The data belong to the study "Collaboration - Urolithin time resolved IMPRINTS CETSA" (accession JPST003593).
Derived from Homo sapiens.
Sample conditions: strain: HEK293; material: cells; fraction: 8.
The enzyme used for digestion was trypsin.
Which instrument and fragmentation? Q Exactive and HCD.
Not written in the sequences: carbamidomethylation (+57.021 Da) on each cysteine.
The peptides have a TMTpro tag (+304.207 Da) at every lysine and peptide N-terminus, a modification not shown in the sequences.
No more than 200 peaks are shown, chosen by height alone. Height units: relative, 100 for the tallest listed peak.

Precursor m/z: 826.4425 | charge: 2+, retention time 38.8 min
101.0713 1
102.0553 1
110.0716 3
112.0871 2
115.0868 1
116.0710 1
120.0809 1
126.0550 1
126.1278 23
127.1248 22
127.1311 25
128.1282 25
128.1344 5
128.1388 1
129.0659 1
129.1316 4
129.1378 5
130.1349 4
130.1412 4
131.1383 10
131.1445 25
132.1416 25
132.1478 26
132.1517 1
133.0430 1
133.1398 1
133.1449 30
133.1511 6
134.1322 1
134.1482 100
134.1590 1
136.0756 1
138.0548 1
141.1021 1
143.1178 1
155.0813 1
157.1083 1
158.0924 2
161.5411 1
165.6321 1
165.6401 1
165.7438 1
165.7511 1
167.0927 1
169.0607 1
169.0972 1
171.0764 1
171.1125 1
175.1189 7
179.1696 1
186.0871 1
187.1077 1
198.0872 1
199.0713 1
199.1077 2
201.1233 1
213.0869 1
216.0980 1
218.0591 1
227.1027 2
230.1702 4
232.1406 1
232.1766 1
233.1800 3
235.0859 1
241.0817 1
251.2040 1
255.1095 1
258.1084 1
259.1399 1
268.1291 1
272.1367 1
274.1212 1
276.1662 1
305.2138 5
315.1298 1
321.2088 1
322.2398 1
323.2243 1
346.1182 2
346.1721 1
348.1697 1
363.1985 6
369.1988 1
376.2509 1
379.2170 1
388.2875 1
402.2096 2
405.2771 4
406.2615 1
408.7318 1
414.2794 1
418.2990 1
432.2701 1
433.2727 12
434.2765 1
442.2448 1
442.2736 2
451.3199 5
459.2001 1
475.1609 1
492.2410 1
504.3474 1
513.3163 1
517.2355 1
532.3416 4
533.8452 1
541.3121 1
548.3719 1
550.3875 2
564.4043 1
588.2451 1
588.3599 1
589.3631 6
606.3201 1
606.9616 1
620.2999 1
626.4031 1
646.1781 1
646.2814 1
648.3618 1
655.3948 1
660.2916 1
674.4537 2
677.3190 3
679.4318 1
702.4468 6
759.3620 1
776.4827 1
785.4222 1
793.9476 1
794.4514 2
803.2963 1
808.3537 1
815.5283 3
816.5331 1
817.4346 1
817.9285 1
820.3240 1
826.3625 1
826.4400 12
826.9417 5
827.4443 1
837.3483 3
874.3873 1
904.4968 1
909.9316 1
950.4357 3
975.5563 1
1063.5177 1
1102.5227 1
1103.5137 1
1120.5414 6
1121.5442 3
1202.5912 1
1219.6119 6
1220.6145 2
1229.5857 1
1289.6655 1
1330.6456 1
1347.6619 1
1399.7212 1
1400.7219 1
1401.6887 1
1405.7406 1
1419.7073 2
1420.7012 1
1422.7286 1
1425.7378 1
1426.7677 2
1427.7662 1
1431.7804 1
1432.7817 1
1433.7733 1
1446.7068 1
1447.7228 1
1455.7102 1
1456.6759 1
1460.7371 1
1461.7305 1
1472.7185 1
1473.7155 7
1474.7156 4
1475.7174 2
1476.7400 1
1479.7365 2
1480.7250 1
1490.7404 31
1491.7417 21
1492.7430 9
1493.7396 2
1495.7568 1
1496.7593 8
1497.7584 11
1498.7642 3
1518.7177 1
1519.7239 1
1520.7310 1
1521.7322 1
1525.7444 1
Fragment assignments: 101.0713 Imm-Q, 102.0553 Imm-E, 112.0871 Imm-R-NH3, 126.1278 tag reporter, 127.1248 tag reporter, 127.1311 tag reporter, 128.1282 tag reporter, 128.1344 tag reporter, 128.1388 tag reporter, 129.1316 tag reporter, 129.1378 tag reporter, 130.1349 tag reporter, 130.1412 tag reporter, 131.1383 tag reporter, 131.1445 tag reporter, 132.1416 tag reporter, 132.1478 tag reporter, 132.1517 tag reporter, 133.0430 Imm-C(cam), 133.1398 tag reporter, 133.1449 tag reporter, 133.1511 tag reporter, 134.1482 tag reporter, 134.1590 tag reporter, 157.1083 y1-H2O, 158.0924 y1-NH3, 175.1189 y1, 259.1399 y2-NH3, 276.1662 y2, 305.2138 cleaved tag, 315.1298 internal GQE, 346.1182 internal CGQ, 346.1721 y3-NH3, 363.1985 y3, 405.2771 a1, 433.2727 b1, 434.2765 b1 M+1, 459.2001 internal ICGQ, 475.1609 internal CGQE, 492.2410 y4, 504.3474 a2, 532.3416 b2, 589.3631 b3, 620.2999 y5, 660.2916 y6-NH3, 674.4537 a4, 677.3190 y6, 702.4468 b4, 815.5283 b5, 816.5331 b5 M+1, 817.4346 precursor-H2O 2+, 820.3240 y7-NH3, 826.4400 precursor 2+, 826.9417 precursor 2+ M+1, 827.4443 precursor 2+ M+2, 837.3483 y7, 950.4357 y8, 975.5563 b6, 1063.5177 y9, 1102.5227 y10-H2O, 1103.5137 y10-NH3, 1120.5414 y10, 1121.5442 y10 M+1, 1202.5912 y11-NH3, 1219.6119 y11, 1220.6145 y11 M+1, 1460.7371 b11-NH3, 1461.7305 b11-NH3 M+1
First choice: QVGIICGQESTR
Probability: 99%
Elemental formula: C62[13C]7H119N19[15N]2O23S
Calculated mass: 1650.8684 Da
Error: +1.2 ppm
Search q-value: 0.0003
Source protein: TGF-beta-activated kinase 1 and MAP3K7-binding protein 1 (TAB1, Q15750)
Protein positions: 230-241
Measured neutral mass: 1650.870 Da
Residues the ladder does not order: none